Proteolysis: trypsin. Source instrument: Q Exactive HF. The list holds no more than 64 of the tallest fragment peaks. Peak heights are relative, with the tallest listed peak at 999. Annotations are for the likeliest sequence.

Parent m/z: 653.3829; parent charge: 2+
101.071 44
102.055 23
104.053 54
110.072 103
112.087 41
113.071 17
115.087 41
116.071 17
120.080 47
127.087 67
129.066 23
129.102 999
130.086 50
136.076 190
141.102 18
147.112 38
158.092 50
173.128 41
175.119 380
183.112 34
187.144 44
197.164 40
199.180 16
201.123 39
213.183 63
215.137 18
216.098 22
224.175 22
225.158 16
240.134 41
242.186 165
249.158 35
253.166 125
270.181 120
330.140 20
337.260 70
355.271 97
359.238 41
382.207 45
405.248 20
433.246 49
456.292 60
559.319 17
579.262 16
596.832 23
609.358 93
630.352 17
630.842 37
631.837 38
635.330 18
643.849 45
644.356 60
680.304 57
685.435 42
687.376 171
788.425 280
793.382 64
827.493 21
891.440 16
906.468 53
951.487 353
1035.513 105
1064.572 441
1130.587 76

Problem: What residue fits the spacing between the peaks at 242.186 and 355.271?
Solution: The distance between the peaks is 113.085, which fits the residue mass of leucine or isoleucine (L/I), 113.084.

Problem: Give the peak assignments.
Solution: 101.07: GA-CO internal | 102.06: E immonium | 112.09: R-NH3 immonium | 129.07: GA internal | 136.08: Y immonium | 158.09: y1-NH3 | 175.12: y1 | 224.18: b2-H2O | 225.16: b2-NH3 | 242.19: b2 | 337.26: b3-H2O | 355.27: b3 | 359.24: y3 | 405.25: KLY internal | 559.32: y5 | 596.83: y11++ | 630.35: y6 | 687.38: y7 | 788.43: y8 | 951.49: y9 | 1064.57: y10

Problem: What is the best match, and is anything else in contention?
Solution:
1. LKLYTGAAEAIR	99%
Another precursor seems to contribute: LRELLTTMGDR (2+, m/z 652.85): 680.30: y6 | 793.38: y7 | 827.49: b7 | 906.47: y8 | 1035.51: y9 | 1130.59: b10